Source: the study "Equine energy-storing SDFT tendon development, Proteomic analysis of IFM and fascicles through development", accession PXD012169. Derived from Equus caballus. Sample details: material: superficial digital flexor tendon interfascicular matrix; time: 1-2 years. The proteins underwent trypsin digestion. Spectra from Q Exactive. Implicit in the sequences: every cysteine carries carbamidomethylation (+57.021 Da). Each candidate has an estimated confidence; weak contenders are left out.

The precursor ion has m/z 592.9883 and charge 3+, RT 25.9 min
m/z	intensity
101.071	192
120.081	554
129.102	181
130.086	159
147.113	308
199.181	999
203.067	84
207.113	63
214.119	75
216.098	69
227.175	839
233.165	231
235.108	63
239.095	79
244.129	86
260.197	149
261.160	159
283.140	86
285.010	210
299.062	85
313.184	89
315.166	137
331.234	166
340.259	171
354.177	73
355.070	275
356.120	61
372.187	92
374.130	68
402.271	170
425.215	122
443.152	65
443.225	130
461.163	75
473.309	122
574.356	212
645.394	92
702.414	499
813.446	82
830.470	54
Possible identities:
* LLLFSDGNSQGATAAAIK, probability 0.99
Modifications: none
Elemental formula: C78H129N21O26
Error: +0.7 ppm
Share of listed intensity explained: 81%
Cleavages seen: 11 of 17
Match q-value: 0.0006
From protein: Collagen alpha-1(VI) chain (COL6A1, A0A3Q2KM06)
Residues: 938-955
Organism: Equus caballus
Residues whose order the peaks leave open: F4-S5, D6-S9, A12-T13
Interpreted peaks:
101.071,imm(Q)
120.081,imm(F)
129.102,y1-H2O+
130.086,y1-NH3+
147.113,y1+
199.181,a2+
203.067,internal-SD
207.113,internal-FS-CO
214.119,internal-AAA
216.098,internal-SQ
227.175,b2+
233.165,internal-LF-CO
235.108,internal-FS
244.129,internal-ATA
260.197,y2+
261.160,internal-LF
315.166,internal-ATAA
331.234,y3+
340.259,b3+
374.130,internal-SDGN
402.271,y4+
473.309,y5+
574.356,b5+
645.394,y7+
702.414,y8+
813.446,y9-NH3+
830.470,y9+